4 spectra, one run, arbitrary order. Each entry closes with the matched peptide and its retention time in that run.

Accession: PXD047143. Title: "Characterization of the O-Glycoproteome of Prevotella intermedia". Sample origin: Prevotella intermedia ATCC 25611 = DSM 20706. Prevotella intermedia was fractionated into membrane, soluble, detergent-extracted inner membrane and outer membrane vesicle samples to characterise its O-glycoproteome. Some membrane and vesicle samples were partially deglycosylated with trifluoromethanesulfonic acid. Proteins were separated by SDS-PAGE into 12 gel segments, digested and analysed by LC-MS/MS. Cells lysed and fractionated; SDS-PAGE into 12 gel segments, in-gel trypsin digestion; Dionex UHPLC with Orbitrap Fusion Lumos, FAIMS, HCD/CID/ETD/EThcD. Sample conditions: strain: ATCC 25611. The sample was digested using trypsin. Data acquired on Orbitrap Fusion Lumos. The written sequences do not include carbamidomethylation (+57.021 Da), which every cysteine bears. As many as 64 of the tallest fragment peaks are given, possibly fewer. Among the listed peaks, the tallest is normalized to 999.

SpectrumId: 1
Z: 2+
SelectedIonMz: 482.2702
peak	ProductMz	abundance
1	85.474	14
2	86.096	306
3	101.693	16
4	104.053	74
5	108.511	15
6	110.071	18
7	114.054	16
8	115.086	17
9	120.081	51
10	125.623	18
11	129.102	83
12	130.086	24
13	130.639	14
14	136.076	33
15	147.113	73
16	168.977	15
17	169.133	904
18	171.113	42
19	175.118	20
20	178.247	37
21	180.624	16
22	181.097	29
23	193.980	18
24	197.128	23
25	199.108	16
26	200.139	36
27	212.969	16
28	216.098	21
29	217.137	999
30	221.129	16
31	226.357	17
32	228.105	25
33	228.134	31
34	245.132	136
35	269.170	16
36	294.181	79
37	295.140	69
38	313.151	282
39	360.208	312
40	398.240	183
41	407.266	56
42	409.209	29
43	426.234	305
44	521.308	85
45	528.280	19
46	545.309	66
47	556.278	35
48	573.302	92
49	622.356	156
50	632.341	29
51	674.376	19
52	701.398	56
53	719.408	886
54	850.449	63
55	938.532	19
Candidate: IMPTNIFK [99%]
Fragment annotation:
86.096  L/I immonium
104.053  M immonium
120.081  F immonium
129.102  y1-H2O
130.086  y1-NH3
147.113  y1
171.113  int. PT-CO
181.097  int. PT-H2O
199.108  int. PT
200.139  int. NI-CO
216.098  int. TN
217.137  a2
228.134  int. NI
245.132  b2
294.181  y2
295.140  int. PTN-H2O
313.151  int. PTN
360.208  y6²⁺
407.266  y3
426.234  int. PTNI
521.308  y4
573.302  int. PTNIF
622.356  y5
701.398  y6-H2O
719.408  y6
850.449  y7
Recorded at 38.8 min

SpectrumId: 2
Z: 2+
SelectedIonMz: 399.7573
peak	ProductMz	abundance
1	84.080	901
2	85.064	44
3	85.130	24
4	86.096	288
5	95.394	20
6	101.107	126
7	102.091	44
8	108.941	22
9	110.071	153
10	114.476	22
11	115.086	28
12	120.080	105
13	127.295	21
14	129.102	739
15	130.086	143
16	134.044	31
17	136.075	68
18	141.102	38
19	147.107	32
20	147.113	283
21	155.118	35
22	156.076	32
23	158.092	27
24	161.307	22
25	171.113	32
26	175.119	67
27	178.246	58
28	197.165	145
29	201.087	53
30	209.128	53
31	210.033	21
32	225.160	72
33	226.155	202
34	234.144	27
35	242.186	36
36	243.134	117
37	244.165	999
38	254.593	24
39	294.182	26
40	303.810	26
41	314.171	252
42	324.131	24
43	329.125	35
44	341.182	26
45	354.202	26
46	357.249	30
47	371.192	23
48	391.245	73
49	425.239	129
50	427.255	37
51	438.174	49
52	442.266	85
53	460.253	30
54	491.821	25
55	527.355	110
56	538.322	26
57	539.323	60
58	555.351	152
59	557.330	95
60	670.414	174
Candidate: KLQ[Deamidated]AIPK [98%]
Fragment annotation:
84.080  K-NH3 immonium
86.096  L/I immonium
101.107  a1
129.102  y1-H2O
130.086  y1-NH3
147.113  y1
201.087  int. Q[Deamidated]A
225.160  b2-NH3
226.155  y2-H2O
242.186  b2
243.134  int. LQ[Deamidated]
244.165  y2
314.171  int. LQ[Deamidated]A
354.202  b3-NH3
357.249  y3
391.245  parent-NH3²⁺
425.239  b4-NH3
427.255  int. LQ[Deamidated]AI
442.266  b4
527.355  a5
538.322  b5-NH3
555.351  b5
557.330  y5
670.414  y6
Recorded at 22.5 min

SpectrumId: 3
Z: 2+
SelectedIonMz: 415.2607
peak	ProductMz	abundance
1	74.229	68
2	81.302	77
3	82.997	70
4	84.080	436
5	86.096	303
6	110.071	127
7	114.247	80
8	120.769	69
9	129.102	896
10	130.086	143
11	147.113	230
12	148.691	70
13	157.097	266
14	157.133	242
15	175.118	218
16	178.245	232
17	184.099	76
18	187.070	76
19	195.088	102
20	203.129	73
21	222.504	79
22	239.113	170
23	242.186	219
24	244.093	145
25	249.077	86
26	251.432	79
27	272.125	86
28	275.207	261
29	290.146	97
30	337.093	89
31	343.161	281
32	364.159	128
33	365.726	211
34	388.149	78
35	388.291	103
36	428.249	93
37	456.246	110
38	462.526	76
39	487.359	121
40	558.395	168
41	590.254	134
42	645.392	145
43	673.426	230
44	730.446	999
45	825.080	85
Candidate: VGN[Deamidated]AVLKK [99%]
Fragment annotation:
84.080  K-NH3 immonium
86.096  L/I immonium
129.102  a2
130.086  y1-NH3
147.113  y1
157.097  b2
187.070  int. N[Deamidated]A
242.186  int. LK
244.093  int. GN[Deamidated]A
272.125  b3
275.207  y2
343.161  b4
365.726  y7²⁺
388.291  y3
487.359  y4
558.395  y5
673.426  y6
730.446  y7
Recorded at 20.6 min

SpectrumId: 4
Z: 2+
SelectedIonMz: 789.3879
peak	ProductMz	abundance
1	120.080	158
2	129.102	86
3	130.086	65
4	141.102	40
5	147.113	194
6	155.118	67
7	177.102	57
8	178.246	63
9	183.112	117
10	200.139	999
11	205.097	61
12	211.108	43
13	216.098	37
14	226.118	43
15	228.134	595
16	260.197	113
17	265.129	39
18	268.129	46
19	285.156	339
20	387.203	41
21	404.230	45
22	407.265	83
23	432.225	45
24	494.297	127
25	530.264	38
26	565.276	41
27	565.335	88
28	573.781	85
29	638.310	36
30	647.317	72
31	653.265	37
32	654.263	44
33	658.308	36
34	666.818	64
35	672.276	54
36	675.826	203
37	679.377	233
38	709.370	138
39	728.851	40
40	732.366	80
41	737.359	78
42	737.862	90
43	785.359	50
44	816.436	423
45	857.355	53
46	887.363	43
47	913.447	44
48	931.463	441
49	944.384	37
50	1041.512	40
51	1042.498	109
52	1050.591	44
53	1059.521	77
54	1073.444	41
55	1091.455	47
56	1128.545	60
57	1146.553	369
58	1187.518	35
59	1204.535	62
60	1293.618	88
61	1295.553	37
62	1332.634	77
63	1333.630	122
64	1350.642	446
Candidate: NIGFSQN[Deamidated]HNASFLK [98%]
Fragment annotation:
120.080  F immonium
129.102  y1-H2O
130.086  y1-NH3
147.113  y1
177.102  int. GF-CO
200.139  a2
205.097  int. GF
211.108  b2-NH3
216.098  int. SQ
228.134  b2
260.197  y2
268.129  b3-NH3
285.156  b3
404.230  a4
407.265  y3
432.225  b4
494.297  y4
530.264  y9²⁺
565.335  y5
573.781  y10²⁺
638.310  y11-H2O²⁺
647.317  b6
666.818  y12-H2O²⁺
675.826  y12²⁺
679.377  y6
732.366  y13²⁺
816.436  y7
913.447  y8-H2O
931.463  y8
1041.512  y9-H2O
1042.498  y9-NH3
1059.521  y9
1128.545  y10-H2O
1146.553  y10
1293.618  y11
1332.634  y12-H2O
1333.630  y12-H2O iso1
1350.642  y12
Recorded at 35.5 min